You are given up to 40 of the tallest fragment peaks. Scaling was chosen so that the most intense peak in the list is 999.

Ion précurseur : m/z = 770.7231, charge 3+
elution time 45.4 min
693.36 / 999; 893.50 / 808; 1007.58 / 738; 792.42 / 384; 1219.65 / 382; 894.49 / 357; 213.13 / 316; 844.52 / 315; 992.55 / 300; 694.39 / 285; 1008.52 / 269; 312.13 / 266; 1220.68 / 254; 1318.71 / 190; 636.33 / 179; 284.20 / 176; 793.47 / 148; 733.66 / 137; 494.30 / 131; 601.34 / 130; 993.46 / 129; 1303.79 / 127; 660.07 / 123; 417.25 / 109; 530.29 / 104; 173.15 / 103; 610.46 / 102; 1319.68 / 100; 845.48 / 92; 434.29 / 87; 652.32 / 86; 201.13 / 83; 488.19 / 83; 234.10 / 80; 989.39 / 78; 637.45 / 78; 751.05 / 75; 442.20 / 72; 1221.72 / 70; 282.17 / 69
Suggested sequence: IGVM(+15.99)IAGGEYPDVVTVGSDTVSK (prob. 99%)
Elemental formula: C100H164N24O36S | Calculated mass: 2309.1461 Da | Share of listed intensity explained: 83% | Backbone bonds with an ion: 13 of 22 | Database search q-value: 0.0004 | Taxon: Ruminiclostridium cellulolyticum | Neutral mass: 2309.147 Da | Order taken from the database: I1-M4, G7-E9, P11-D12, S18-D19, T20-V21, S22-K23
Fragment matches:
y2: 234.10
b4: 417.25
y4: 434.29
b5: 530.29
b6: 601.34
b12++: 610.46
y6: 636.33
y6 isotope: 637.45
y13++: 652.32
b13++: 660.07
y7: 693.36
y7 isotope: 694.39
y14++: 733.66
b15-H2O++: 751.05
y8: 792.42
y8 isotope: 793.47
b9: 844.52
b9 isotope: 845.48
y9: 893.50
y9 isotope: 894.49
y10: 992.55
y10 isotope: 993.46
b10: 1007.58
b10 isotope: 1008.52
b12: 1219.65
b12 isotope: 1220.68
y13: 1303.79
b13: 1318.71
b13 isotope: 1319.68

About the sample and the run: Sample details: organism: Ruminiclostridium cellulolyticum + Desulfovibrio vulgaris + Methanospirillum hungatei + Methanosaeta concilii; strain: H10 + Hildenborough + JF-1 + GP6; material: cells (quad-culture cell pellet); medium: modified VM medium with 10 g/L cellulose. The protein sample was treated with trypsin for digestion. Instrument: LTQ Orbitrap Elite (fragmentation by HCD). MS2 resolution: low (0.5 m/z tolerance).